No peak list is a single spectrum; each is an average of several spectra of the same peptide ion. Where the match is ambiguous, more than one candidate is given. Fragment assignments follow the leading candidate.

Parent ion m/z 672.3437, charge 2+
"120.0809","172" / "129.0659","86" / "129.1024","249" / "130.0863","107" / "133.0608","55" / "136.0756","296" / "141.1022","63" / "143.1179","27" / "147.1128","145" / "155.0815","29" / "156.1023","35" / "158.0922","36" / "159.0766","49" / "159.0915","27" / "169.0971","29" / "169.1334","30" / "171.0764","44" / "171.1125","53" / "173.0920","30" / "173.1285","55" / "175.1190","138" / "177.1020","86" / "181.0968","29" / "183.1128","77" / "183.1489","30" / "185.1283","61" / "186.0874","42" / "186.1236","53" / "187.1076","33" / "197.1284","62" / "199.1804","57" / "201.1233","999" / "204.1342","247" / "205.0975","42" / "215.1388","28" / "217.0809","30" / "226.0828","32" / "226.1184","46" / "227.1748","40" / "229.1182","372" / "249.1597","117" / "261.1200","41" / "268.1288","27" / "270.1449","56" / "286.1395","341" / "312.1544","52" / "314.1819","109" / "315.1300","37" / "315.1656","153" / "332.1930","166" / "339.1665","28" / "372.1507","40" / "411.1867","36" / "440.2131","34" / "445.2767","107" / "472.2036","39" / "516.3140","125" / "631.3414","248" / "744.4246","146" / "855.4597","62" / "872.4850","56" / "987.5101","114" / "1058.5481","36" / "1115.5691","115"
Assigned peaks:
147.1128,y_1
204.1342,y_2
332.1930,y_3
445.2767,y_4
516.3140,y_5
631.3414,y_6
744.4246,y_7
872.4850,y_8
987.5101,y_9
1058.5481,y_10
1115.5691,y_11
229.1182,b_2
286.1395,b_3
472.2036,b_5
129.1024,y_1-H2O
130.0863,y_1-NH3
186.1236,y_2-H2O
187.1076,y_2-NH3
314.1819,y_3-H2O
315.1656,y_3-NH3
855.4597,y_8-NH3
268.1288,b_3-H2O
339.1665,b_4-H2O
201.1233,a_2
129.0659,int. GA
143.1179,int. LG-CO
158.0922,int. QG-CO
171.1125,int. LG
185.1283,int. AL
186.0874,int. QG
315.1300,int. ADQ
372.1507,int. GADQ
Peptide matches:
1) DLGADQIDALQGK - 99%
Modified residues: none
Formula: C56H94N16O22
Theoretical neutral mass: 1342.6729 Da
Cleavages seen: 11 of 12
Order not fixed by the main ion series: D1-L2

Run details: Source organism: Escherichia coli. MS/MS fragmentation: HCD.